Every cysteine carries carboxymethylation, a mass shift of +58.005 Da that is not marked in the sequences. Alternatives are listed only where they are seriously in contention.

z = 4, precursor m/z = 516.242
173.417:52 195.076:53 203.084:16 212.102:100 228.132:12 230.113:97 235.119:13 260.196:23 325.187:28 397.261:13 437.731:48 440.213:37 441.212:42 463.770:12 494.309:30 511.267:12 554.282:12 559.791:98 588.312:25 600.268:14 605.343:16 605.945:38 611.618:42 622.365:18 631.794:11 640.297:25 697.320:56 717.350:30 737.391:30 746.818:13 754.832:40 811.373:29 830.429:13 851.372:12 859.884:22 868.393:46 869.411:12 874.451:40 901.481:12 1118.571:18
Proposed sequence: TQPNLDNCPFHDQPHLK
Confidence: 99%
Mods: only the fixed ones
Elemental formula: C89H132N26O29S
Bonds covered: 14 of 16
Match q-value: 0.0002
Source protein: Cystatin-C (CST3, P01034)
Residues: 102-118
Species: Homo sapiens
Measured neutral mass: 2060.939 Da
Order not shown by the fragments: T1-Q2, L16-K17
Peaks accounted for:
173.417 52 none
195.076 53 none
203.084 16 none
212.102 100 b2-H2O
228.132 12 internal NL
230.113 97 b2
235.119 13 internal PH
260.196 23 y2
325.187 28 internal PNL
397.261 13 y3
437.731 48 y7 2+
440.213 37 internal PNLD
441.212 42 b4
463.770 12 none
494.309 30 y4
511.267 12 y8 2+
554.282 12 none
559.791 98 y9 2+
588.312 25 none
600.268 14 none
605.343 16 y5-NH3
605.945 38 none
611.618 42 y15 3+
622.365 18 y5
631.794 11 none
640.297 25 y10 2+
697.320 56 y11 2+
717.350 30 none
737.391 30 y6
746.818 13 none
754.832 40 y12 2+
811.373 29 y13 2+
830.429 13 none
851.372 12 none
859.884 22 y14-NH3 2+
868.393 46 y14 2+
869.411 12 none
874.451 40 y7
901.481 12 none
1118.571 18 y9

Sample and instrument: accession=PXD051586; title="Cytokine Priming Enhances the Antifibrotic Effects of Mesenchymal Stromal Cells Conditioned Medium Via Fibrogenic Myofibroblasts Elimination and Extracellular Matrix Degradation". The sample originates from Homo sapiens. Conditions of this sample: strain: adipose-derived mesenchymal stromal cells; material: conditioned medium; treatment: none (resting); extract: proteins retained on 3 kDa filter. The digest was prepared with trypsin. Run on Orbitrap Fusion.